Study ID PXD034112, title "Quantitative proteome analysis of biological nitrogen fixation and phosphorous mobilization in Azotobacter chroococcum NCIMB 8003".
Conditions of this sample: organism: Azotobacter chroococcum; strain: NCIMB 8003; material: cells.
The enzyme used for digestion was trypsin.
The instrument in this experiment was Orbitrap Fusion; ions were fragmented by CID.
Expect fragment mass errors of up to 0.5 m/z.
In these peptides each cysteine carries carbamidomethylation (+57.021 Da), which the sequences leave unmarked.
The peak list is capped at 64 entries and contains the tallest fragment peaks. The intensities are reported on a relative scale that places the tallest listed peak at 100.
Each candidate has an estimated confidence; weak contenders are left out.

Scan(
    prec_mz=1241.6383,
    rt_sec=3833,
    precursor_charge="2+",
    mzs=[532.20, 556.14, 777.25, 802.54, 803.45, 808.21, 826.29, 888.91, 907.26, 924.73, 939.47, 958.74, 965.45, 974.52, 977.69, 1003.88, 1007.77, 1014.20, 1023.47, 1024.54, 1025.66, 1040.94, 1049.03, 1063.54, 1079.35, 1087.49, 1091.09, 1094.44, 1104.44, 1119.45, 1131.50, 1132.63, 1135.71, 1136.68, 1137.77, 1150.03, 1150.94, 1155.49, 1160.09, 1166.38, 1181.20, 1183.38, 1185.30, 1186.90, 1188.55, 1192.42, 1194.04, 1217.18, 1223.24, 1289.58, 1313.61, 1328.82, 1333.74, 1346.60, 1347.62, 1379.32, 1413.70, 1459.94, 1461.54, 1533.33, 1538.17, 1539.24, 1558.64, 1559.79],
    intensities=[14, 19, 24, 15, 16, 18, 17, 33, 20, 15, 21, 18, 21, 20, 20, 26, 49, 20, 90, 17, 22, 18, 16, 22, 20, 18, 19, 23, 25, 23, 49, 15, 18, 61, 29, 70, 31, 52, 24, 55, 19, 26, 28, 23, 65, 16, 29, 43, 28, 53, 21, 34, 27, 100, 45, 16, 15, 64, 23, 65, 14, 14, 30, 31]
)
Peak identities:
777.25  y8
1023.47  b9
1024.54  b9 13C
1119.45  b10-NH3
1131.50  y12
1132.63  y12 13C
1136.68  b10
1137.77  b10 13C
1188.55  y13
1289.58  y14
1333.74  b13-H2O
1346.60  y15
1347.62  y15 13C
1558.64  y17 or b16-H2O
Peptide call: AVYNYDVVVIGTGPAGEGAAM[Oxidation]NAVK
Certainty: high
Mods: oxidation on M21 | Calculated mass: 2481.2210 Da | Mass error: +16.5 ppm | Matched intensity: 32% | Backbone bonds with an ion: 6 of 24 | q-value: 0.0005 | Order not fixed by the main ion series: A1-V9, P14-E17, G18-K25